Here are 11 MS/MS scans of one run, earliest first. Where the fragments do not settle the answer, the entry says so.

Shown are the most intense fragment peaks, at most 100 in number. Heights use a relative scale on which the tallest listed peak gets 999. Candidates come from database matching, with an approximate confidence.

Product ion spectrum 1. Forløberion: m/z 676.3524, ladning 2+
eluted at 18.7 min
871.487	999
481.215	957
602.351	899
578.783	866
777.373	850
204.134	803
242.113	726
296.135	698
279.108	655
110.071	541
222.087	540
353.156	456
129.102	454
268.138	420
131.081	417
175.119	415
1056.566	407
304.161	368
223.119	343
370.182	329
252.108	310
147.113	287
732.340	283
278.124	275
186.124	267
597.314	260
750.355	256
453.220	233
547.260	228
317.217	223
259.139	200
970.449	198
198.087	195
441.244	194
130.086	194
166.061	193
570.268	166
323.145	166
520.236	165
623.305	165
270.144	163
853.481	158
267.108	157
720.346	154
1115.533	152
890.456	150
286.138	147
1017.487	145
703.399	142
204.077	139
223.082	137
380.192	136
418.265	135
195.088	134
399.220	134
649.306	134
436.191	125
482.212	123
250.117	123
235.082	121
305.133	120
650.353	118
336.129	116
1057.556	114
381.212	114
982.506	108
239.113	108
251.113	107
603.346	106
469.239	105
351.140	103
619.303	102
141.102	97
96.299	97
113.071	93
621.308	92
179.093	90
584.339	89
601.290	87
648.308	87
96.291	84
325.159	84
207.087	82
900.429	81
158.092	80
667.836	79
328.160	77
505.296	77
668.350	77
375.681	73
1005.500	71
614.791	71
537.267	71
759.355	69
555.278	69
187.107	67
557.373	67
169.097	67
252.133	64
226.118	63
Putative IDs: {"[Carbamidomethyl]-THGQPATPSTIGK": "more likely than not"}
Peak annotations: 871.487: y9 | 481.215: b4 | 602.351: y6 | 204.134: y2 | 296.135: b2 | 110.071: imm H | 353.156: b3 | 129.102: y1-H2O | 268.138: a2 | 131.081: a1 | 1056.566: y11 | 147.113: y1 | 732.340: b7-H2O | 278.124: b2-H2O | 186.124: y2-H2O | 597.314: y12++ | 750.355: b7 | 453.220: a4 | 317.217: y3 | 130.086: y1-NH3 | 323.145: HGQ internal | 270.144: PAT internal | 853.481: y9-H2O | 286.138: TPS internal | 1017.487: b10-H2O | 703.399: y7 | 418.265: y4 | 195.088: HG internal | 649.306: b6 | 982.506: y10-NH3 | 141.102: PA-CO internal | 621.308: a6 | 584.339: y6-H2O | 325.159: b6++ | 667.836: prec-NH3++ | 505.296: y5 | 375.681: b7++ | 555.278: PATPST internal | 187.107: y2-NH3 | 169.097: PA internal | 252.133: PAT-H2O internal | 226.118: QP internal

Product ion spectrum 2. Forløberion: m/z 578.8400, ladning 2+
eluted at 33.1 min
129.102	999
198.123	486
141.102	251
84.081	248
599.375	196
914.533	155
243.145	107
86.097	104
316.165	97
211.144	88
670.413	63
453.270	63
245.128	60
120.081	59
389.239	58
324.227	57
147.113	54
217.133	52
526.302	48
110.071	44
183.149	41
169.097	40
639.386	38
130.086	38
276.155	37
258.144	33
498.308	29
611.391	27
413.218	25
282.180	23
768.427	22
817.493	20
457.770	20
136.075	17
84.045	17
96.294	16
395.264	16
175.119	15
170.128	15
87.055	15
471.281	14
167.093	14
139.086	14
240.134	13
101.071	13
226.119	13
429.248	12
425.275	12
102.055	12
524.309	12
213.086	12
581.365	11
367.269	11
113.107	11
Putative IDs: {"[Carbamidomethyl]-GKPFAPLLEK": "more likely than not", "GK[Carbamidomethyl]PFAPLLEK": "less likely"}
The fragments leave the site open.
Peak annotations for the leading candidate: 129.102: y1-H2O | 84.081: imm K-NH3 | 599.375: y5 | 914.533: y8 | 243.145: b2 | 86.097: imm L/I | 316.165: PFA internal | 670.413: y6 | 453.270: PLLE internal | 120.081: imm F | 389.239: y3 | 324.227: PLL internal | 147.113: y1 | 526.302: PFAPL internal | 639.386: PFAPLL internal | 130.086: y1-NH3 | 276.155: y2 | 258.144: y2-H2O | 413.218: PFAP internal | 282.180: APL internal | 457.770: y8++ | 84.045: imm E-H2O | 395.264: APLL internal | 87.055: a1 | 226.119: b2-NH3 | 429.248: FAPL internal | 102.055: imm E | 581.365: y5-H2O

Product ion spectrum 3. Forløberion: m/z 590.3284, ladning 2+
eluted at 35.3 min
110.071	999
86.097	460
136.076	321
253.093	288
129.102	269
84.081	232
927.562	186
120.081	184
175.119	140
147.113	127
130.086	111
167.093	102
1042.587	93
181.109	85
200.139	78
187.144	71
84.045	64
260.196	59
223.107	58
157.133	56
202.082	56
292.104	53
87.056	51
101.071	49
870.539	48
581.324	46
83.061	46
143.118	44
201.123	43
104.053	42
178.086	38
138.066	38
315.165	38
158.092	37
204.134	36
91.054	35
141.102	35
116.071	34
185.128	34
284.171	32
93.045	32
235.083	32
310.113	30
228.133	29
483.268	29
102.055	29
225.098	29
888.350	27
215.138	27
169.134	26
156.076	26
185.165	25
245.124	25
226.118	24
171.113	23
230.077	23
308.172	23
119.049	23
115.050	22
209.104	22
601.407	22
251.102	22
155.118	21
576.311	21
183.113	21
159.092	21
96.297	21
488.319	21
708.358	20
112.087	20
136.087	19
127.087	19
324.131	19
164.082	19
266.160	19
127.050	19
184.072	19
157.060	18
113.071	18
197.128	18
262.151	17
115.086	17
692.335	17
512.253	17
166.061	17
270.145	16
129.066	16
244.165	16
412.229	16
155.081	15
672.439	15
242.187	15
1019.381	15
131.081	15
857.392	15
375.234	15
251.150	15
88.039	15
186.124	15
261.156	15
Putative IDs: {"HN[Deamidated]GPTALILSR": "almost certain"}
Peak annotations: 110.071: imm H | 86.097: imm L/I | 253.093: b2 | 927.562: y9 | 175.119: y1 | 1042.587: y10 | 157.133: AL-CO internal | 292.104: b3-H2O | 870.539: y8 | 581.324: prec-H2O++ | 201.123: LS internal | 158.092: y1-NH3 | 185.128: AL internal | 235.083: b2-H2O | 310.113: b3 | 225.098: a2 | 245.124: y2-NH3 | 601.407: y5 | 183.113: LS-H2O internal | 488.319: y4 | 112.087: imm R-NH3 | 127.087: GP-CO internal | 262.151: y2 | 692.335: b7 | 270.145: PTA internal | 155.081: GP internal | 672.439: y6 | 375.234: y3

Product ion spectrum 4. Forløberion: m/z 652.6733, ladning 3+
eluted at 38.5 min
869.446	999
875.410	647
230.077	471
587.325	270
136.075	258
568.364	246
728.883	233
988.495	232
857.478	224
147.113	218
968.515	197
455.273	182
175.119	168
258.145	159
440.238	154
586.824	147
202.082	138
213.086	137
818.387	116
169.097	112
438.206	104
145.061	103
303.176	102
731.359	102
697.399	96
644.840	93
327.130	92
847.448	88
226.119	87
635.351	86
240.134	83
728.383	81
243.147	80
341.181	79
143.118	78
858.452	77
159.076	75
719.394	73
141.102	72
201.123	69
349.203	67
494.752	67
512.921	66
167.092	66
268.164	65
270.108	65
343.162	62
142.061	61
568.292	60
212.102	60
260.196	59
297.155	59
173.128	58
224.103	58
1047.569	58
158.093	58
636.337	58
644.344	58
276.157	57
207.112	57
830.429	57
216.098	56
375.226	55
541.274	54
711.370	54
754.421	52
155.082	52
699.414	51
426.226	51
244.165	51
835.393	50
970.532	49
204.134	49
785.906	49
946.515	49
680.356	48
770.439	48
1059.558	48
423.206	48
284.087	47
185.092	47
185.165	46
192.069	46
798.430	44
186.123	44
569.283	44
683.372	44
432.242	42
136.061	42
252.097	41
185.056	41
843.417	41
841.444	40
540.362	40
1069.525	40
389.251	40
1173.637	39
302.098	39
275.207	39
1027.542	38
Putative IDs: {"[Carbamidomethyl]-RVAALEGDVLGSYQHGAR": "about even"}
Peak annotations: 869.446: b8 | 875.410: y8 | 136.075: imm Y | 988.495: y9 | 968.515: b9 | 455.273: b4 | 175.119: y1 | 258.145: LGS internal | 440.238: y4 | 818.387: y7 | 438.206: y8++ | 303.176: y3 | 731.359: y6 | 697.399: b6 | 240.134: LGS-H2O internal | 349.203: b6++ | 494.752: y9++ | 568.292: y5 | 158.093: y1-NH3 | 754.421: b7 | 426.226: b8-H2O++ | 423.206: y4-NH3 | 284.087: EGD-H2O internal | 302.098: EGD internal

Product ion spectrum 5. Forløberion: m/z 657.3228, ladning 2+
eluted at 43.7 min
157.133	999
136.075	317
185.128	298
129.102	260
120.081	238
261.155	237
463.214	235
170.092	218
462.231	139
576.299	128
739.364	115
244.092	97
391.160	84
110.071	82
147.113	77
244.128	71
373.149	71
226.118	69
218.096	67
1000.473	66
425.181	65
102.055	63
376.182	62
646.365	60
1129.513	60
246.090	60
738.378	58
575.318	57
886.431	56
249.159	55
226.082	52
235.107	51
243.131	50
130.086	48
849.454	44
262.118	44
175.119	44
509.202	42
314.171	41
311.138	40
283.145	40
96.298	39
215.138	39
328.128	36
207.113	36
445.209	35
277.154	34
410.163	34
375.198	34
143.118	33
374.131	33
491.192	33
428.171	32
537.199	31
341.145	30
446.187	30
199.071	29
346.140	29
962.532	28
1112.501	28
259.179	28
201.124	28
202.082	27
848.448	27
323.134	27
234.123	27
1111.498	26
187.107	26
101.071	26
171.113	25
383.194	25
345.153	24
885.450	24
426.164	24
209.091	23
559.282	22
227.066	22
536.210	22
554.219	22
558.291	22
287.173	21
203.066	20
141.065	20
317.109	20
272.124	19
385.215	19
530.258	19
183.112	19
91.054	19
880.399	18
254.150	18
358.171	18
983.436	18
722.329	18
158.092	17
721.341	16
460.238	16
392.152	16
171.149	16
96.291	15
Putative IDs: {"AIENFYISN[Deamidated]NK": "highly likely"}
Peak annotations: 157.133: a2 | 136.075: imm Y | 185.128: b2 | 129.102: y1-H2O | 120.081: imm F | 261.155: y2 | 463.214: y4 | 576.299: y5 | 739.364: y6 | 244.092: EN internal | 391.160: ENF internal | 147.113: y1 | 244.128: y2-NH3 | 373.149: ENF-H2O internal | 1000.473: y8 | 425.181: NFY internal | 102.055: imm E | 376.182: y3 | 1129.513: y9 | 886.431: y7 | 249.159: YI-CO internal | 226.082: EN-H2O internal | 130.086: y1-NH3 | 262.118: NF internal | 314.171: b3 | 311.138: FY internal | 283.145: FY-CO internal | 277.154: YI internal | 446.187: y4-NH3 | 1112.501: y9-H2O 13C | 201.124: IS internal | 234.123: NF-CO internal | 1111.498: y9-H2O | 558.291: y5-H2O | 203.066: SN[Deamidated] internal | 317.109: SN[Deamidated]N internal | 183.112: IS-H2O internal | 358.171: y3-H2O | 722.329: y6-NH3

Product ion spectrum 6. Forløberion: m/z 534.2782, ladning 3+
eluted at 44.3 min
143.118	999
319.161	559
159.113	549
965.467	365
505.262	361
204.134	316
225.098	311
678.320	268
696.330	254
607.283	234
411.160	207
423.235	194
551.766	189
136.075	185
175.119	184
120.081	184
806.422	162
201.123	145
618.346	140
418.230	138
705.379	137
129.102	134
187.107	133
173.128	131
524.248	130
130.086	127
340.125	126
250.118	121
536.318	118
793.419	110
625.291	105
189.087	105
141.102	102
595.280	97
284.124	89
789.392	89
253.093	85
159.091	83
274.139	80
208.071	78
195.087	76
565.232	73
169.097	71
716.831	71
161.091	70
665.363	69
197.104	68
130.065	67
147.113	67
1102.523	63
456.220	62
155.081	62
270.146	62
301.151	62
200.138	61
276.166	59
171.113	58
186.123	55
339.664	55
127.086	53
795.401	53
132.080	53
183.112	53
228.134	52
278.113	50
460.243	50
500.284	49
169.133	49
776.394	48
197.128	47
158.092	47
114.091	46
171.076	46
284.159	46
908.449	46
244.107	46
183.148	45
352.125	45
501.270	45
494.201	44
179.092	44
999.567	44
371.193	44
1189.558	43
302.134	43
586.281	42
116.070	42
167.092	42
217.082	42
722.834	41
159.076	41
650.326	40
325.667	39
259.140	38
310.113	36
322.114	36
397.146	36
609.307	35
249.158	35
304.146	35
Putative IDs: {"SHDALTAVTSLSVD[Carbamidomethyl]K": "about even", "SHDALTAVTSLSVDK[Carbamidomethyl]": "less likely"}
The fragments leave the site open.
Peak annotations for the leading candidate: 319.161: y2 | 965.467: b10-H2O | 505.262: y4 | 225.098: b2 | 678.320: b7-H2O | 696.330: b7 | 607.283: b6-H2O | 411.160: b4 | 806.422: y7 | 618.346: y5 | 418.230: y3 | 705.379: y6 | 129.102: y1-H2O | 524.248: b5 | 130.086: y1-NH3 | 340.125: b3 | 625.291: b6 | 789.392: y7-NH3 | 197.104: a2 | 147.113: y1 | 301.151: y2-H2O | 339.664: b7-H2O++ | 795.401: b8 | 302.134: y2-NH3 | 322.114: b3-H2O | 304.146: b6-H2O++

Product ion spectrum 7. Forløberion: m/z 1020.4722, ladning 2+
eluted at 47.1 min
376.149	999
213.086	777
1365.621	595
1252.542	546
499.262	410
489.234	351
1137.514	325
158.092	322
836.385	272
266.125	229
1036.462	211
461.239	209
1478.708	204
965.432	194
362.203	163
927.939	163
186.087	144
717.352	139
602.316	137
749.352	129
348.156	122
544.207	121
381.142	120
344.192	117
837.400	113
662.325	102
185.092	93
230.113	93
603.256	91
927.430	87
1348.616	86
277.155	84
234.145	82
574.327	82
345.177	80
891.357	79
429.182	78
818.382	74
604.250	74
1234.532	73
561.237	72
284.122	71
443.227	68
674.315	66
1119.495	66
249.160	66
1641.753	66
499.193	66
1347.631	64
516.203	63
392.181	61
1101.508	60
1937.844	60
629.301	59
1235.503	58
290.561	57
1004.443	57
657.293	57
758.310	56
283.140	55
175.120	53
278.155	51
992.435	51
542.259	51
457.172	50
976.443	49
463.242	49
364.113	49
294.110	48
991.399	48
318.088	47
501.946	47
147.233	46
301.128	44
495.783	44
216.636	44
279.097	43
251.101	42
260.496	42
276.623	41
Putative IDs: {"NAPDYLLDTAESSYHQSK with an M+1 precursor": "almost certain"}
Peak annotations: 376.149: PDY internal | 213.086: PD internal | 1365.621: y12 | 1252.542: y11 | 499.262: y4 | 489.234: PDYL internal | 1137.514: y10 | 158.092: a2 | 836.385: y7 | 266.125: HQ internal | 1036.462: y9 | 1478.708: y13 | 965.432: y8 | 362.203: y3 | 927.939: y16++ 13C | 186.087: b2 | 602.316: PDYLL internal | 749.352: y6 | 544.207: b5-NH3 | 381.142: b4-NH3 | 344.192: y3-H2O | 662.325: y5 | 185.092: PD-CO internal | 927.430: y16++ | 1348.616: y12-NH3 | 277.155: YL internal | 234.145: y2 | 345.177: y3-NH3 | 818.382: y7-H2O | 1234.532: y11-H2O | 561.237: b5 | 284.122: APD internal | 674.315: b6 | 1119.495: y10-H2O | 249.160: YL-CO internal | 1641.753: y14 | 1347.631: y12-H2O | 392.181: DYL internal | 1235.503: y11-NH3 | 657.293: b6-NH3 | 283.140: b3 | 301.128: YH internal | 279.097: DY internal | 251.101: SY internal

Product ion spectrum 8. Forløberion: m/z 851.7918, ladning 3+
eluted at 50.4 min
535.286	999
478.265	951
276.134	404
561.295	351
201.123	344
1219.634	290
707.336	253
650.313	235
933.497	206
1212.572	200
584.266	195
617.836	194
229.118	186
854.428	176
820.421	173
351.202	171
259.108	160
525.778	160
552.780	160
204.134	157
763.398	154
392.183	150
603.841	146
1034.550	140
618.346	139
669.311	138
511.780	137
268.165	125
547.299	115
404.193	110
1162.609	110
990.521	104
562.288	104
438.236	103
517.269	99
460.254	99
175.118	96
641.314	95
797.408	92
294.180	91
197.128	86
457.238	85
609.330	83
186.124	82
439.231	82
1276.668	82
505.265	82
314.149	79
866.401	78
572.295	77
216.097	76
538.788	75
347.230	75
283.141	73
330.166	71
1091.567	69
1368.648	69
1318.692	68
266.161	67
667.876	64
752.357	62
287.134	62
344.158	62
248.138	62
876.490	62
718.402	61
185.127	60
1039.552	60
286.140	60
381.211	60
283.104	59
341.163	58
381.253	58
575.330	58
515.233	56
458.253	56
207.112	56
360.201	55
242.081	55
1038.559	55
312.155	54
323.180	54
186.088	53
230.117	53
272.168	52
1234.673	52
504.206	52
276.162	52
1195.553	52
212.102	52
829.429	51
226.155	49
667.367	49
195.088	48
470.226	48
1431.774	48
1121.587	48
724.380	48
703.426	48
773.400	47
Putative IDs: {"FQQAGHK[Carboxymethyl]PVALVGGATGLIGDPSFK": "less likely"}
Peak annotations: 478.265: y4 | 276.134: b2 | 1219.634: y13 | 650.313: y6 | 933.497: y9 | 259.108: b2-NH3 | 552.780: b10-H2O++ | 763.398: y7 | 1034.550: y10 | 669.311: b6 | 268.165: PVA internal | 404.193: b3 | 1162.609: y12 | 517.269: b9-H2O++ | 460.254: y4-H2O | 641.314: a6 | 294.180: y2 | 609.330: b11-H2O++ | 1318.692: y14 | 287.134: GGAT internal | 248.138: a2 | 876.490: y8 | 286.140: IGD internal | 381.211: y3 | 515.233: b5-NH3 | 458.253: y9-H2O++ | 1038.559: b21++ | 186.088: GGA internal | 1431.774: y15 | 1121.587: b23-H2O++

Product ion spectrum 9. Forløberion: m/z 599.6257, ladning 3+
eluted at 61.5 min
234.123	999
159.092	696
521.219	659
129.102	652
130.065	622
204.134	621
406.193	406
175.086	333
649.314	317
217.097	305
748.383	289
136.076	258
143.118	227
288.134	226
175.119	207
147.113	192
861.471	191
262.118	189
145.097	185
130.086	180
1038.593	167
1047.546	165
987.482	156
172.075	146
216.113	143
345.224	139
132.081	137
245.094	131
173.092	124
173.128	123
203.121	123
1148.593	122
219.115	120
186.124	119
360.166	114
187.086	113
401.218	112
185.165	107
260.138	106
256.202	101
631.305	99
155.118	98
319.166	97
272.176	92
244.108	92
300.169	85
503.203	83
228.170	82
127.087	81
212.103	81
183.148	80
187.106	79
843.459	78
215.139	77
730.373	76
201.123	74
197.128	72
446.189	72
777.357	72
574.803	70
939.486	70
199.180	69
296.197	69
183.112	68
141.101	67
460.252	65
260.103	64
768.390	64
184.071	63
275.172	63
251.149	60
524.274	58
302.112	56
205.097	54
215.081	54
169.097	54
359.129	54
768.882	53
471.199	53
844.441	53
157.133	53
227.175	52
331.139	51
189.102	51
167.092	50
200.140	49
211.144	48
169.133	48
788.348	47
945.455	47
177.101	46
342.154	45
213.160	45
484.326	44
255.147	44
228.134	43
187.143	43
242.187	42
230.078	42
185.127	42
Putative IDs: {"NFGSGWTWLVKN[Deamidated]SDGK": "almost certain"}
Peak annotations: 234.123: a2 | 159.092: imm W | 521.219: y5 | 129.102: y1-H2O | 204.134: y2 | 406.193: y4 | 649.314: y6 | 748.383: y7 | 288.134: WT internal | 147.113: y1 | 861.471: y8 | 262.118: b2 | 130.086: y1-NH3 | 1047.546: y9 | 245.094: b2-NH3 | 1148.593: y10 | 186.124: y2-H2O | 401.218: TWL internal | 185.165: LV-CO internal | 260.138: WT-CO internal | 631.305: y6-H2O | 272.176: WL-CO internal | 244.108: b2-H2O | 300.169: WL internal | 228.170: VK internal | 187.106: y2-NH3 | 843.459: y8-H2O | 730.373: y7-H2O | 446.189: KN[Deamidated]SD internal | 574.803: y10++ | 524.274: y9++ | 302.112: b3-NH3 | 205.097: FG internal | 844.441: y8-NH3 | 331.139: SGW internal | 177.101: FG-CO internal | 213.160: LV internal

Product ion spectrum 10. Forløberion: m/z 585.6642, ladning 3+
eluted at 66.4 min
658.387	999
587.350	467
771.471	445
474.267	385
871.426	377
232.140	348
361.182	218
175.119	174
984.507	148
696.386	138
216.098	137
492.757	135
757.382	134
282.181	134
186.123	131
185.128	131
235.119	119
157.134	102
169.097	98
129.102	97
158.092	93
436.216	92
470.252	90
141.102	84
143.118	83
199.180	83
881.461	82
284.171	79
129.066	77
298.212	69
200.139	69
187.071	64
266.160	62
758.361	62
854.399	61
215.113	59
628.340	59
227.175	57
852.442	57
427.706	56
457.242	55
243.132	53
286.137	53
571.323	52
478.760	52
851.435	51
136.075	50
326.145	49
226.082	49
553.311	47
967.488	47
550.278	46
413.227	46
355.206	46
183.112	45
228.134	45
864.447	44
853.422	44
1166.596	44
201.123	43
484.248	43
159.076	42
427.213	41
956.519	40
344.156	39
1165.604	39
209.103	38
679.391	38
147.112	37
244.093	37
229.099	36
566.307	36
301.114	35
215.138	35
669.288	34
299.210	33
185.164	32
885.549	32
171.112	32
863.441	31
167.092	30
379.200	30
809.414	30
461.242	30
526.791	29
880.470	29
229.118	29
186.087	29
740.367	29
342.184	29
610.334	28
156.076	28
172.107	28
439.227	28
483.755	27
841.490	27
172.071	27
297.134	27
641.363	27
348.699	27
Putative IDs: {"[Carbamidomethyl]-LKGNTGENLLALLEGR": "more likely than not", "LK[Carbamidomethyl]GNTGENLLALLEGR": "less likely"}
The fragments leave the site open.
Peak annotations for the leading candidate: 658.387: y6 | 587.350: y5 | 771.471: y7 | 474.267: y4 | 871.426: b8 | 232.140: y2 | 361.182: y3 | 175.119: y1 | 984.507: b9 | 216.098: NT internal | 492.757: b9++ | 757.382: b7 | 282.181: b2-NH3 | 186.123: KG internal | 185.128: LA internal | 157.134: LA-CO internal | 158.092: y1-NH3 | 436.216: b8++ | 141.102: b2-H2O++ | 143.118: a1 | 199.180: LL-CO internal | 298.212: LLA internal | 200.139: NL-CO internal | 187.071: GE internal | 854.399: b8-NH3 | 215.113: y2-NH3 | 628.340: b6 | 227.175: LL internal | 427.706: b8-NH3++ | 457.242: y4-NH3 | 243.132: LE internal | 571.323: b5 | 226.082: EN-H2O internal | 553.311: b5-H2O | 967.488: b9-NH3 | 228.134: NL internal | 853.422: b8-H2O | 484.248: b9-NH3++ | 159.076: TG internal | 427.213: b8-H2O++ | 956.519: a9 | 344.156: y3-NH3 | 244.093: EN internal | 301.114: GEN internal | 215.138: LE-CO internal | 299.210: b2 | 171.112: b1 | 610.334: b6-H2O | 483.755: b9-H2O++ | 172.071: GN internal | 641.363: b12++

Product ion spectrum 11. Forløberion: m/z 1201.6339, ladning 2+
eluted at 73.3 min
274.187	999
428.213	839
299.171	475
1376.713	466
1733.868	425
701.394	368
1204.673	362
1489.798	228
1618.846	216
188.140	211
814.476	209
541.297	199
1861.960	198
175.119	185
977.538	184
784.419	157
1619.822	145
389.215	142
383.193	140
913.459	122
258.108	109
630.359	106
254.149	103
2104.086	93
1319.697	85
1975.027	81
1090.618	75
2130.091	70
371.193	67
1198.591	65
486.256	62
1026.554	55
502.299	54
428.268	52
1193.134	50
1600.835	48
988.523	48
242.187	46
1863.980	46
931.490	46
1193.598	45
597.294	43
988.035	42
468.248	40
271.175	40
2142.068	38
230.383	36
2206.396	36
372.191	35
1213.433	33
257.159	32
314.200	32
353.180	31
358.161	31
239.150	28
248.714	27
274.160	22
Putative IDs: {"[Carbamidomethyl]-LQELKDELGDNLYIAQLDVR": "more likely than not"}
Peak annotations: 274.187: y2 | 428.213: b3 | 299.171: b2 | 1376.713: y12 | 1733.868: y15 | 701.394: y6 | 1204.673: y10 | 1489.798: y13 | 1618.846: y14 | 814.476: y7 | 541.297: b4 | 1861.960: y16 | 175.119: y1 | 977.538: y8 | 784.419: b6 | 389.215: y3 | 913.459: b7 | 258.108: QE internal | 630.359: y5 | 2104.086: y18 | 1319.697: y11 | 1975.027: y17 | 1090.618: y9 | 371.193: QEL internal | 1198.591: b10 | 486.256: ELKD internal | 1026.554: b8 | 502.299: y4 | 1600.835: y14-H2O | 242.187: LK internal | 931.490: y16++ | 988.035: y17++ | 271.175: a2 | 372.191: y3-NH3 | 257.159: y2-NH3 | 353.180: QEL-H2O internal | 358.161: DEL internal

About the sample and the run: The sample analysed here came from Escherichia coli. Peptides were generated by digestion with trypsin. Spectra were acquired by HCD fragmentation; the instrument was Q Exactive.